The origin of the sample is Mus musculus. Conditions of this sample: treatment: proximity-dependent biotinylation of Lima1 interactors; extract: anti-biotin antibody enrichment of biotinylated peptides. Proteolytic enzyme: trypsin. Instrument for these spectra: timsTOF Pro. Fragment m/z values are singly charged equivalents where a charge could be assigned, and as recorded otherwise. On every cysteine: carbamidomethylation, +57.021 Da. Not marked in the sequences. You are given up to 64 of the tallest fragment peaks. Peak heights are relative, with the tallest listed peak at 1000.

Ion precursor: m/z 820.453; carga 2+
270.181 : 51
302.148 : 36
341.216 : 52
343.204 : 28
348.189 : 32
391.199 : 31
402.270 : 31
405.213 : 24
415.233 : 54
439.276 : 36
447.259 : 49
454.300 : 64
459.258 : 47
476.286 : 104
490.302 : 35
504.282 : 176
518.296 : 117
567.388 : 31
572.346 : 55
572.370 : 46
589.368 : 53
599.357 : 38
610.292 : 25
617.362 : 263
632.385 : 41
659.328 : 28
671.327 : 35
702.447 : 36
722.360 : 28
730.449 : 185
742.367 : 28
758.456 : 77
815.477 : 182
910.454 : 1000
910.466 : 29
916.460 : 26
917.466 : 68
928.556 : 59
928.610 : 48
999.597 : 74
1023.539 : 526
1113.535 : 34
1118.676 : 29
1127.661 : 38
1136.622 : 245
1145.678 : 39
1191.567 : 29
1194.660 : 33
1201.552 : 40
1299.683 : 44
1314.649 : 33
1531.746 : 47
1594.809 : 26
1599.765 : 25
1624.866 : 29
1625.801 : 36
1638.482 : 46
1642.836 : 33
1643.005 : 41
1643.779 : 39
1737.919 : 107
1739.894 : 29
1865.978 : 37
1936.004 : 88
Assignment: VGLAYILPAAYFWR
Estimated probability: 0.99
Mods: none
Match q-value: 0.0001
From protein: Heme A synthase COX15 (Cox15, Q8BJ03)
Neutral mass: 1638.891 Da
Specificity: one end was not made by the enzyme
Assignments:
  910.454 y7
  1023.539 y8
  617.362 b6
  1136.622 y9
  730.449 b7
  504.282 b5
  476.286 a5
  589.368 a6
  341.216 b4
  270.181 b3
  1299.683 y10
  599.357 b6-H2O
  671.327 y4
  348.189 int(LAY)
  742.367 y5
  405.213 int(GLAY)